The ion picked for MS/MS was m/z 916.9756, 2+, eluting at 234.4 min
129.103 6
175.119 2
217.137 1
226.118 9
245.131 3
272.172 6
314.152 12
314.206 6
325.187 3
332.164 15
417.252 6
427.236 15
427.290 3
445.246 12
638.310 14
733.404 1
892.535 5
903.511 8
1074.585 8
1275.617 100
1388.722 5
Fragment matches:
y1 +R: 175.119
y7: 733.404
y9 +GI: 903.511
y12 +PC(+57.02)D: 1275.617
y12^2: 638.310
y13 +I: 1388.722
b2 +LM: 245.131
b3 +S: 332.164
b4 +L: 445.246
b3-H2O: 314.152
b4-H2O: 427.236
a2: 217.137
a4: 417.252
internal SLI: 314.206
Best hit: LMSLIPC(+57.02)DGIGMSLLGR
P(correct): 0.90
Formula: C78H137N21O23S3
Theoretical neutral mass: 1831.9358 Da
Precursor mass error: +0.4 ppm
Backbone bonds with an ion: 7 of 16
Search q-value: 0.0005
Order not shown by the fragments: L1-M2, P6-D8, G9-I10, G11-G16

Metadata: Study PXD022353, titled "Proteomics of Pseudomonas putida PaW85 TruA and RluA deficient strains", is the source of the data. The material is from Pseudomonas putida KT2440. Sample details: strain: PaW85 (KT2440 isogenic); material: whole cells; genotype: truA deletion; medium: M9 glucose + casamino acids; time: mid-log phase. The proteins were cleaved with trypsin. Instrument for these spectra: LTQ Orbitrap XL.